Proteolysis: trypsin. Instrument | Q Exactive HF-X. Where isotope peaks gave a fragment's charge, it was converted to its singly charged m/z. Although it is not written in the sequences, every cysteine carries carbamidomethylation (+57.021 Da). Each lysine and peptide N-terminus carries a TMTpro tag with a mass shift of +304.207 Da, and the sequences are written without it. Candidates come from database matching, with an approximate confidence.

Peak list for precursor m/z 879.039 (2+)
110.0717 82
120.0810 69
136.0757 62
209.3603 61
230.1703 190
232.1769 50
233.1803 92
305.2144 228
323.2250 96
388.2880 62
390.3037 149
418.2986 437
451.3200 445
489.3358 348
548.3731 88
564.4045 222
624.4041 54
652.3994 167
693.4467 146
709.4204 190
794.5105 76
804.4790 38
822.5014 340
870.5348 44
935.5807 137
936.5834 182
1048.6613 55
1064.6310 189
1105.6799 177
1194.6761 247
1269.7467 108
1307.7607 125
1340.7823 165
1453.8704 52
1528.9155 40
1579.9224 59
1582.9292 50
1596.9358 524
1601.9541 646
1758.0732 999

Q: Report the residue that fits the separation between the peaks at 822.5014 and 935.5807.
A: The two peaks differ by 113.0793; this matches leucine or isoleucine (L/I), residue mass 113.0841.

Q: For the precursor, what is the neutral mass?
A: Neutral mass = 2 × (m/z − 1.00728) = 1756.063 Da.

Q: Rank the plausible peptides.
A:
1) LAYGLLEELK (almost certain)

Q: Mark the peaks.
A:
136.0757 → imm. Y
305.2144 → cleaved tag
390.3037 → a1
418.2986 → b1
451.3200 → y1
489.3358 → b2
564.4045 → y2
624.4041 → a3
652.3994 → b3
693.4467 → y3
709.4204 → b4
794.5105 → a5
804.4790 → y4-H2O
822.5014 → b5
935.5807 → b6
1048.6613 → y6
1064.6310 → b7
1105.6799 → y7